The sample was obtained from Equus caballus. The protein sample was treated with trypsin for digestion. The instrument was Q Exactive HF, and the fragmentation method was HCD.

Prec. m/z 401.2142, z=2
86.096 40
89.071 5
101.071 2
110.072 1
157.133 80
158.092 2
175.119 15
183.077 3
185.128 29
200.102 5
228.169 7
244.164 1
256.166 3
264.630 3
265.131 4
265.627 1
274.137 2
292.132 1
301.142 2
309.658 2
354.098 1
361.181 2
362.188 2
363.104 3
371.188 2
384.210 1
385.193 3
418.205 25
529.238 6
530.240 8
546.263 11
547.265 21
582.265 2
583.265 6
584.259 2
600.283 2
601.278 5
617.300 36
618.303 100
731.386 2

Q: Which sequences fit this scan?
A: AIAQGGER
Confidence: secure, 99%

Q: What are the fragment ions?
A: 86.096 is imm L/I, 101.071 is imm Q, 157.133 is a2, 158.092 is y1-17, 175.119 is y1, 185.128 is b2, 200.102 is internal-AQ, 228.169 is a3, 256.166 is b3, 264.630 is y5-18(2+), 361.181 is y3, 418.205 is y4, 529.238 is y5-17, 546.263 is y5, 617.300 is y6